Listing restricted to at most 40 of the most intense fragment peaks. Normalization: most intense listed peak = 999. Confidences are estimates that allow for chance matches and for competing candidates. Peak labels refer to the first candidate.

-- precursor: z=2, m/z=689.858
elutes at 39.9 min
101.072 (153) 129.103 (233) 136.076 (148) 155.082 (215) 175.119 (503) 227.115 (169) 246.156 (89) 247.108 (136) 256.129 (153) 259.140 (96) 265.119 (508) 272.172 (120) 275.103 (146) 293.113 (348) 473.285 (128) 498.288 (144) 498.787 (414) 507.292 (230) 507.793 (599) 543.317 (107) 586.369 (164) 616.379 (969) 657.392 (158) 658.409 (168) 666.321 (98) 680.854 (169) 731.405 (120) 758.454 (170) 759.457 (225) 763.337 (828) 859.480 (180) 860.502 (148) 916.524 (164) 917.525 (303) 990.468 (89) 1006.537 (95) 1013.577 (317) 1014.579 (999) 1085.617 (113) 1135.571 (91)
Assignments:
mz,ion
175.119,y1 +R
616.379,y6
731.405,y7 +D
1006.537,y10 +FGA
1135.571,y11 +E
763.337,b7
990.468,b10 +GIG
259.140,y2-NH3
227.115,b2-NH3
680.854,precursor-H2O++
Peptide candidates:
1. SREFGADGIGLTR, secure
Modified residues: none; Elemental formula: C58H95N19O20; Share of listed intensity explained: 31%; Bond coverage: 6 of 12; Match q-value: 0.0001; Order not fixed by the main ion series: S1-R2, F4-A6, G8-G10, L11-T12

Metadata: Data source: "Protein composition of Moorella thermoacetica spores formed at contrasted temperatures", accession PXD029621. The material is from Moorella thermoacetica ATCC 39073. Experimental condition: strain: ATCC 39073; material: spores; treatment: sporulation at 55 °C; medium: meat liver agar; extract: total spore protein extract. The digesting enzyme was trypsin. Spectra were recorded on Exactive Plus using HCD fragmentation.